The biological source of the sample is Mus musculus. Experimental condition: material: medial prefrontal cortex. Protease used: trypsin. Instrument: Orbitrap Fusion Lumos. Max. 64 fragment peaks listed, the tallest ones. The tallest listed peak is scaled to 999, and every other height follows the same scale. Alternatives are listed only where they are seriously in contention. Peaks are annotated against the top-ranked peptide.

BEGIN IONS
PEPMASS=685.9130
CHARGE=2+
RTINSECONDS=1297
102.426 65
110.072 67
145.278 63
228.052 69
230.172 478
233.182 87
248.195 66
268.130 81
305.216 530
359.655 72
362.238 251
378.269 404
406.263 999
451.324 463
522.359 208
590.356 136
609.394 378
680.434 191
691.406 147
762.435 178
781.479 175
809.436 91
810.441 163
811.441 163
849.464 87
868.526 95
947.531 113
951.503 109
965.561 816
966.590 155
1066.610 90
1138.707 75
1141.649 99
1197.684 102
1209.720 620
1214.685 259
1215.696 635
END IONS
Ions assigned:
- 451.324: y(1) +K(tmtpro)
- 522.359: y(2) +A
- 609.394: y(3) +S
- 680.434: y(4) +A
- 781.479: y(5) +T
- 868.526: y(6) +S
- 965.561: y(7) +P
- 406.263: b(1) +(tmtpro)-T
- 590.356: b(3) +PS
- 691.406: b(4) +T
- 762.435: b(5) +A
- 849.464: b(6) +S
- 378.269: a(1)
- 305.216: whole tag
Likeliest peptide: (tmtpro)-TPSTASAK(tmtpro), 99%
PTMs: a TMTpro tag on the N-terminus and a TMTpro tag on K8
Monoisotopic mass: 1369.8062 Da
Intensity explained: 55%
Backbone bonds with an ion: 7 of 7
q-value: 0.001
Species: Mus musculus
Precursor neutral mass: 1369.811 Da